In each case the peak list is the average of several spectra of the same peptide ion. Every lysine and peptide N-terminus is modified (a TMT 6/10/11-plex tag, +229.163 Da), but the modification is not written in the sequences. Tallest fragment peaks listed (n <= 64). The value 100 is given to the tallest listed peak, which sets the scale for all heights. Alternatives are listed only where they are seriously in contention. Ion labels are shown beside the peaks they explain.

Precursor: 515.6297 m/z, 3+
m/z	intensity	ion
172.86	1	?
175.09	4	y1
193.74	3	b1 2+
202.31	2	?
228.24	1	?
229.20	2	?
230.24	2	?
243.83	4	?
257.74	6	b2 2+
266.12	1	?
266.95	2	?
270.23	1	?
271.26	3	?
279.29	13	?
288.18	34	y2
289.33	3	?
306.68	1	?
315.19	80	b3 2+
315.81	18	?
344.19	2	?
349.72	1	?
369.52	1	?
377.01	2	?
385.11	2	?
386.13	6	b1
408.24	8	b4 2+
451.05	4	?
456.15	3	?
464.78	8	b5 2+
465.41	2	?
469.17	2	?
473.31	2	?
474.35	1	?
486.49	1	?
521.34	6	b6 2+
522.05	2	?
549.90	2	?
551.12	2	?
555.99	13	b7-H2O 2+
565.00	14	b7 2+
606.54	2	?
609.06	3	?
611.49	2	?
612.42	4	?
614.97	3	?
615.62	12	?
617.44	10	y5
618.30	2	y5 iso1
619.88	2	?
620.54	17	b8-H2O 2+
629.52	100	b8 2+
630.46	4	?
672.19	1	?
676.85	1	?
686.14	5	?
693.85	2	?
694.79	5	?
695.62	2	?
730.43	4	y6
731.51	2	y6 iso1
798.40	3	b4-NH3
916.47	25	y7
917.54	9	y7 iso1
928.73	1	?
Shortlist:
1) RQDWLLSELR: confident
PTMs: only the fixed ones; Molecular formula: C66[13C]4H114N19[15N]O19; Theoretical neutral mass: 1543.8674 Da; Order not shown by the fragments: none

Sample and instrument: organism=Zea mays. Acquired with CID fragmentation. Fragment tolerance: 0.5 m/z.